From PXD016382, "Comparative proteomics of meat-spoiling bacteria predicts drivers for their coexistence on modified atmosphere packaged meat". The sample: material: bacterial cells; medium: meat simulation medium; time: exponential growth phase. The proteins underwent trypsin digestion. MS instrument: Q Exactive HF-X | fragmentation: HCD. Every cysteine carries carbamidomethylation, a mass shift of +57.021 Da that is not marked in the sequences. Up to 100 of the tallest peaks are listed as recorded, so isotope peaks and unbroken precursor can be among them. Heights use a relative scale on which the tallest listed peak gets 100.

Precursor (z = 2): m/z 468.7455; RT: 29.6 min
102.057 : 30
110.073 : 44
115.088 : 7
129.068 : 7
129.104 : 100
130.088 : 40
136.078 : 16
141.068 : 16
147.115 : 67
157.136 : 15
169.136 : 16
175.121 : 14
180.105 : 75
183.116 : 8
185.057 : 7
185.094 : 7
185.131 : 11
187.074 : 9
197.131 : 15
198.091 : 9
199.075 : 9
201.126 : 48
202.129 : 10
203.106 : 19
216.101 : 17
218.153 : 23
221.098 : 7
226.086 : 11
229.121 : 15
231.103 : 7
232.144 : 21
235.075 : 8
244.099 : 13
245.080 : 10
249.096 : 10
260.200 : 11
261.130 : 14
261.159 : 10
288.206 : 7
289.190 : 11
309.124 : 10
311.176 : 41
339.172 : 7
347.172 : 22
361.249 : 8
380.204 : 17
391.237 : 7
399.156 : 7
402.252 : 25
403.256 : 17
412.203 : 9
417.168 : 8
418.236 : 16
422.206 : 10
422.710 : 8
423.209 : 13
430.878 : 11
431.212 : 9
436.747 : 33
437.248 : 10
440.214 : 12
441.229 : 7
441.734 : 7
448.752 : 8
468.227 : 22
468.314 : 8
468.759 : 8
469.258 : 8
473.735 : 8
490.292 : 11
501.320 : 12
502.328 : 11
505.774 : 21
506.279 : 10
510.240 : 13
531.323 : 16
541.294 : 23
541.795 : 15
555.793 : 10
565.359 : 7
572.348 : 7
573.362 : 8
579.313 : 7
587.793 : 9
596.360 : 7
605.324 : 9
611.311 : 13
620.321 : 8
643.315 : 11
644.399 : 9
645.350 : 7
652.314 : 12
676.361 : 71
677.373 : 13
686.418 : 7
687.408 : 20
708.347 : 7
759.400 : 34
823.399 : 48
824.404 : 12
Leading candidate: IM[Oxidation]ADETIK [99%]
Molecular formula: C39H69N9O15S
Calculated monoisotopic mass: 935.4634 Da
Cleavages seen: 7 of 7
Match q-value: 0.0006
Precursor neutral mass: 935.476 Da
Stretches of unproven order: none
Ions assigned:
y1 147.115
y2 260.200
y3 361.249
y4 490.292
y5 605.324
y6 676.361
y7 823.399
y7(2+) 412.203
b2 261.130
y1-H2O 129.104
y1-NH3 130.088
y7-CH4SO 759.400
y7-CH4SO(2+) 380.204
b2-CH4SO 197.131
precursor-CH4SO(2+) 436.747
imm E 102.057
precursor-CH4SO(2+) 13C 437.248
y7 13C 824.404